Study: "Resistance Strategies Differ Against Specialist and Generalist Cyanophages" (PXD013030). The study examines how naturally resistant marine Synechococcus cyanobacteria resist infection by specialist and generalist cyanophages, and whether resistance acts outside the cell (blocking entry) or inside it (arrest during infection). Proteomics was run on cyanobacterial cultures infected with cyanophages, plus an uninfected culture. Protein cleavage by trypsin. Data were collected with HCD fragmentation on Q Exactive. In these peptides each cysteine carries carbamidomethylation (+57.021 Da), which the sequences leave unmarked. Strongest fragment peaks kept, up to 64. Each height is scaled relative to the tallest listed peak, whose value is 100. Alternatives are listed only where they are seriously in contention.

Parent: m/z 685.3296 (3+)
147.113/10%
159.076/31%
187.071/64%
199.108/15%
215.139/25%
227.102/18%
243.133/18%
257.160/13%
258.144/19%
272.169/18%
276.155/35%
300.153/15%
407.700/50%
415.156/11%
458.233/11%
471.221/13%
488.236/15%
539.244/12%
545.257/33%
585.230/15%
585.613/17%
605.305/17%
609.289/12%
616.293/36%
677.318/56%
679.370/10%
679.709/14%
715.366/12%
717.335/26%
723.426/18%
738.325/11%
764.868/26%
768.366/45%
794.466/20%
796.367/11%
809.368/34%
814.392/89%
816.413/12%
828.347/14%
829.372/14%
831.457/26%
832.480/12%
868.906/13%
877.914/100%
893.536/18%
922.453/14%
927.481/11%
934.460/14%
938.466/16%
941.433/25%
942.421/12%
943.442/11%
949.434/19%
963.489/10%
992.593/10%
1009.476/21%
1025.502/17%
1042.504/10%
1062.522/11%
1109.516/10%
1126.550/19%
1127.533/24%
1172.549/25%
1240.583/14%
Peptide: GELPEGWDKDLPTAGPDEK
Match confidence: 99%
Lower-ranked matches: nothing close
Monoisotopic mass: 2052.9640 Da | Mass error: +1.4 ppm | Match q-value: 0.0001 | Neutral mass: 2052.967 Da
Assigned peaks: y1 (147.113), a2 (159.076), b2 (187.071), internal PT (199.108), internal EL-CO (215.139), internal PE (227.102), internal EL (243.133), y2-H2O (258.144), y2 (276.155), b3 (300.153), y8++ (407.700), y4 (488.236), internal PTAGPD (539.244), y5 (545.257), internal PEGWD (585.230), y16+++ (585.613), y6 (616.293), y7 (717.335), y14++ (764.868), y8 (814.392), y16-H2O++ (868.906), y16++ (877.914), y9 (927.481), y17++ (934.460), y10 (1042.504), b11 (1240.583)